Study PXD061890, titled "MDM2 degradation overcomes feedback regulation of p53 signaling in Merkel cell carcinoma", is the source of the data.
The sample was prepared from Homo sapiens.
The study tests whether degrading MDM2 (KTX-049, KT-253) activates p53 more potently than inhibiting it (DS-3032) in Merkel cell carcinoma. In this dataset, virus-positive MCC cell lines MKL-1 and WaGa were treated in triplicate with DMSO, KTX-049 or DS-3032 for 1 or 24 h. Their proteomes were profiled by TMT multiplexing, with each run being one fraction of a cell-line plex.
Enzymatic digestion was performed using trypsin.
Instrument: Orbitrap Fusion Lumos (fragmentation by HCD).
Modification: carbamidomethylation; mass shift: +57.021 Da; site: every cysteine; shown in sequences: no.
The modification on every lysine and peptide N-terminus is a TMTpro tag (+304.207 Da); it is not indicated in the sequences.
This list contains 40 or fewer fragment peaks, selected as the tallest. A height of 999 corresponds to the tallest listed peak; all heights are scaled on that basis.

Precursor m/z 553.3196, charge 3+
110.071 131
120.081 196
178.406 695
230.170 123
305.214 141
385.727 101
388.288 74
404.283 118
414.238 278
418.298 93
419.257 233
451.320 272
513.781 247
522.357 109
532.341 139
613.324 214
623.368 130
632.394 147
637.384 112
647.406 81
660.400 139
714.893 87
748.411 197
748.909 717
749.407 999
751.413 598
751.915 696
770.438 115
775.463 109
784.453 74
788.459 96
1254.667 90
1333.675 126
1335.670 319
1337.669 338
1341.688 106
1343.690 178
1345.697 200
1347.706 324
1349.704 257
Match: none found
Precursor neutral mass: 1656.937 Da